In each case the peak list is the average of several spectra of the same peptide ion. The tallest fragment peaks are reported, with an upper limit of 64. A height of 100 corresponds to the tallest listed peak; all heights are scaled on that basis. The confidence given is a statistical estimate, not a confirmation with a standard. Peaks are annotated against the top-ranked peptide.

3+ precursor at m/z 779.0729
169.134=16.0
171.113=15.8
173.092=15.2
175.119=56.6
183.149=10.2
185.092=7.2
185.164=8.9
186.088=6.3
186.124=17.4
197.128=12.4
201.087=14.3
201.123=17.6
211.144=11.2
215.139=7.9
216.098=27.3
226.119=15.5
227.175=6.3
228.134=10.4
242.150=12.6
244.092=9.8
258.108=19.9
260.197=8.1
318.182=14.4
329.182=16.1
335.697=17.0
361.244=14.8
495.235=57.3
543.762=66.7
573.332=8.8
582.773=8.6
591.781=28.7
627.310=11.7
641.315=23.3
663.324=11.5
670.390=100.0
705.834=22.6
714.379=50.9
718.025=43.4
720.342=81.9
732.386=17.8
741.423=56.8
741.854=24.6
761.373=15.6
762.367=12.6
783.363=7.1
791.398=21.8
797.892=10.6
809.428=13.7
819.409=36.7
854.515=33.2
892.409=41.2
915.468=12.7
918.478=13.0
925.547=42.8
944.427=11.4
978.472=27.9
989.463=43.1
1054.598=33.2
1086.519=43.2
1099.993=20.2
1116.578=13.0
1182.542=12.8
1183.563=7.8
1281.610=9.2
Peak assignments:
175.119 → y1
573.332 → y5
670.390 → y6
335.697 → y6++
741.423 → y7
854.515 → y8
925.547 → y9
1054.598 → y10
186.124 → b2
1182.542 → b12
591.781 → b12++
1281.610 → b13
641.315 → b13++
705.834 → b14++
797.892 → b16++
226.119 → b3-NH3
582.773 → b12-H2O++
1183.563 → b12 isotope
Leading candidate: GKGPLDHDGFSAVEAIAPGVIER
Est. probability: 90%
Competing matches: none found
Modifications: none; Formula: C103H163N29O33; Calculated monoisotopic mass: 2334.1968 Da; From protein: ATP synthase subunit alpha (atpA, P0ABB0); Location: 117-139; Taxon: Escherichia coli

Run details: In terms of species, the sample is from Escherichia coli. Fragmentation | HCD.